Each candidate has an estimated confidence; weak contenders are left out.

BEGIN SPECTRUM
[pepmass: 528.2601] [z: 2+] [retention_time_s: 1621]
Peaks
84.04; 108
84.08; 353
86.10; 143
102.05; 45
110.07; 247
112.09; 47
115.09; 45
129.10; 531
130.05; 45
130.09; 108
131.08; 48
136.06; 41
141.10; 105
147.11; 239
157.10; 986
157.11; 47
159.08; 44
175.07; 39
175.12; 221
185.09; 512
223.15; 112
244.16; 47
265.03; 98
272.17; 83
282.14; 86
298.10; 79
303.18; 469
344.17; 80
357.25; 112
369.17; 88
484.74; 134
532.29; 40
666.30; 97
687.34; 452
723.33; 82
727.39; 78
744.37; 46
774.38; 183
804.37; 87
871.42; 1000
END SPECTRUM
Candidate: SPPSPATDQR 0.99
PTMs: none | Elemental formula: C43H70N14O17 | Precursor error: +1.2 ppm | Explained intensity: 60% | Backbone bonds with an ion: 6 of 9 | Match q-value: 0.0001 | Neutral mass: 1054.506 Da | Order not shown by the fragments: P5-D8
Fragment matches: 84.04 = immonium Q-NH3, 112.09 = immonium R-NH3, 157.10 = a_2, 157.11 = y_1-H2O, 175.12 = y_1, 185.09 = b_2, 282.14 = b_3, 303.18 = y_2, 344.17 = y_6^2, 369.17 = b_4, 484.74 = y_9^2, 687.34 = y_6, 774.38 = y_7, 871.42 = y_8

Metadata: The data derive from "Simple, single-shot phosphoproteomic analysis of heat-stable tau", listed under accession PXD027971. The study's record names Macaca mulatta and Rattus norvegicus. The sample: material: dorsolateral prefrontal cortex; time: 15.5 years of age; age group: young; extract: heat-stable fraction, total lysate (unenriched). Proteolysis was carried out with trypsin. Analysis was carried out on Q Exactive.